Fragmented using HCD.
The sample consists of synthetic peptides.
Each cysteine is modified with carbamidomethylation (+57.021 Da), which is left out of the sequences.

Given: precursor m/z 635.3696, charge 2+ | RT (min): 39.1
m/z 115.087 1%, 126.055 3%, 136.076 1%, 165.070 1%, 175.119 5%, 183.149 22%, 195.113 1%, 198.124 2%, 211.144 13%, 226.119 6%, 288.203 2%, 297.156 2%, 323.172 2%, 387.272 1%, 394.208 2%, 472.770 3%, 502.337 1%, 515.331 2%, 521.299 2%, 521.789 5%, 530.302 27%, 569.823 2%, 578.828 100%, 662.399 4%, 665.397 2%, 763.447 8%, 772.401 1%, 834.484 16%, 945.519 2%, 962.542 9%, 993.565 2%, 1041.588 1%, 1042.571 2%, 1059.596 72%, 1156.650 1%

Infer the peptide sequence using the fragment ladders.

The precursor ion at m/z 635.3696 carries charge 2+, so its neutral mass is 1268.725 Da.

y series, read from the C-terminus, beginning at water plus a proton (19.018):
y1 175.119: +156.101 = R
y2 288.203: +113.084 = L/I
y3 387.272: +99.069 = V
y4 515.331: +128.059 = Q
y5 662.399: +147.068 = F
y6 763.447: +101.048 = T
y7 834.484: +71.037 = A
y8 962.542: +128.058 = Q
y9 1059.596: +97.054 = P
y10 1156.650: +97.054 = P
Delta mass, final y ion to intact peptide (MH+): 113.08 = L/I

The matching sequence is LPPQATFQVLR, which has a calculated mass of 1268.724 Da. Caveat: nothing in these steps tells L from I.

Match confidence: 99%
Marked peaks:
| m/z | ion |
|---|---|
| 175.119 | y1 |
| 183.149 | a2 |
| 195.113 | internal PP |
| 198.124 | internal PQ-CO |
| 211.144 | b2 |
| 226.119 | internal PQ |
| 288.203 | y2 |
| 297.156 | internal PQA |
| 323.172 | internal PPQ |
| 387.272 | y3 |
| 394.208 | internal PPQA |
| 472.770 | y8-H2O++ |
| 515.331 | y4 |
| 521.299 | y9-H2O++ |
| 521.789 | y9-NH3++ |
| 530.302 | y9++ |
| 569.823 | y10-H2O++ |
| 578.828 | y10++ |
| 662.399 | y5 |
| 763.447 | y6 |
| 834.484 | y7 |
| 945.519 | y8-NH3 |
| 962.542 | y8 |
| 1041.588 | y9-H2O |
| 1042.571 | y9-NH3 |
| 1059.596 | y9 |
| 1156.650 | y10 |